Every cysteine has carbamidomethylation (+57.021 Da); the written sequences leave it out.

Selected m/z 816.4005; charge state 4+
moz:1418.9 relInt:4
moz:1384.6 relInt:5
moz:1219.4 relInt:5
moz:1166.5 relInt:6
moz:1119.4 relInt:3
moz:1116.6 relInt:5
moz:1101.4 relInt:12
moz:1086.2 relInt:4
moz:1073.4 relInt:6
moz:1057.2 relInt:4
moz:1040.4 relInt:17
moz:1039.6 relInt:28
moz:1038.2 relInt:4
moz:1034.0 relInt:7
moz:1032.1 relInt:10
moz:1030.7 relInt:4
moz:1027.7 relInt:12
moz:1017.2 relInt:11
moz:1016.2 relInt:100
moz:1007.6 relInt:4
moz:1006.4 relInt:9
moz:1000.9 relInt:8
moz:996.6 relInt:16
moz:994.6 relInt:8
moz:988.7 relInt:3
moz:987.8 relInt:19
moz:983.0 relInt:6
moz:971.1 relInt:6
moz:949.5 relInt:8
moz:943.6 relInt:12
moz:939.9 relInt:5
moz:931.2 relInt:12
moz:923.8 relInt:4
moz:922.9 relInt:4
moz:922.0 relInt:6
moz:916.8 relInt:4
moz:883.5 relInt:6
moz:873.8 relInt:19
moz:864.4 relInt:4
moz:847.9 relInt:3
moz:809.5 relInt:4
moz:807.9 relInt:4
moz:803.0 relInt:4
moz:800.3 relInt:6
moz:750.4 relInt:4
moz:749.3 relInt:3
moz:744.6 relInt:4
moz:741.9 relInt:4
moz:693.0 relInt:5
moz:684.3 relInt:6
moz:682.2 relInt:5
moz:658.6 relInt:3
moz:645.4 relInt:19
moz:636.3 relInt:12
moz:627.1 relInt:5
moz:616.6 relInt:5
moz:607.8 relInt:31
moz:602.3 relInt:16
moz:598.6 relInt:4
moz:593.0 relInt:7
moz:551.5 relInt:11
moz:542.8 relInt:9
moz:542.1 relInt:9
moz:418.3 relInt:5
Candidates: {"ILLCDNDSTSLGEVFTLLSECSYQVTAVK": "confident, 99%"}
Formula: C141H228N34O50S2 | Error: -1.7 ppm | Intensity explained: 43% | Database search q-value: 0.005
Assigned peaks:
moz:1418.9 relInt:4 id:none
moz:1384.6 relInt:5 id:y12
moz:1219.4 relInt:5 id:none
moz:1166.5 relInt:6 id:none
moz:1119.4 relInt:3 id:b10
moz:1116.6 relInt:5 id:none
moz:1101.4 relInt:12 id:b10-18
moz:1086.2 relInt:4 id:none
moz:1073.4 relInt:6 id:none
moz:1057.2 relInt:4 id:none
moz:1040.4 relInt:17 id:none
moz:1039.6 relInt:28 id:none
moz:1038.2 relInt:4 id:none
moz:1034.0 relInt:7 id:none
moz:1032.1 relInt:10 id:b9
moz:1030.7 relInt:4 id:none
moz:1027.7 relInt:12 id:none
moz:1017.2 relInt:11 id:none
moz:1016.2 relInt:100 id:y18^2
moz:1007.6 relInt:4 id:none
moz:1006.4 relInt:9 id:none
moz:1000.9 relInt:8 id:none
moz:996.6 relInt:16 id:b18^2
moz:994.6 relInt:8 id:none
moz:988.7 relInt:3 id:none
moz:987.8 relInt:19 id:none
moz:983.0 relInt:6 id:none
moz:971.1 relInt:6 id:none
moz:949.5 relInt:8 id:none
moz:943.6 relInt:12 id:none
moz:939.9 relInt:5 id:b17^2
moz:931.2 relInt:12 id:b8
moz:923.8 relInt:4 id:none
moz:922.9 relInt:4 id:none
moz:922.0 relInt:6 id:none
moz:916.8 relInt:4 id:none
moz:883.5 relInt:6 id:none
moz:873.8 relInt:19 id:y15^2
moz:864.4 relInt:4 id:none
moz:847.9 relInt:3 id:none
moz:809.5 relInt:4 id:none
moz:807.9 relInt:4 id:none
moz:803.0 relInt:4 id:none
moz:800.3 relInt:6 id:none
moz:750.4 relInt:4 id:none
moz:749.3 relInt:3 id:y13^2
moz:744.6 relInt:4 id:none
moz:741.9 relInt:4 id:none
moz:693.0 relInt:5 id:none
moz:684.3 relInt:6 id:none
moz:682.2 relInt:5 id:none
moz:658.6 relInt:3 id:none
moz:645.4 relInt:19 id:y6
moz:636.3 relInt:12 id:y11^2
moz:627.1 relInt:5 id:none
moz:616.6 relInt:5 id:none
moz:607.8 relInt:31 id:b11-18^2
moz:602.3 relInt:16 id:none
moz:598.6 relInt:4 id:none
moz:593.0 relInt:7 id:none
moz:551.5 relInt:11 id:none
moz:542.8 relInt:9 id:none
moz:542.1 relInt:9 id:none
moz:418.3 relInt:5 id:y4

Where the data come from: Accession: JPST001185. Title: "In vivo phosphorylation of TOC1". The sample originates from Arabidopsis thaliana. Sample details: material: leaf; extract: anti-Myc immunoprecipitate, SDS-PAGE gel band. Protease: trypsin. Instrument | LTQ Orbitrap. Expect fragment mass errors of up to 0.5 m/z.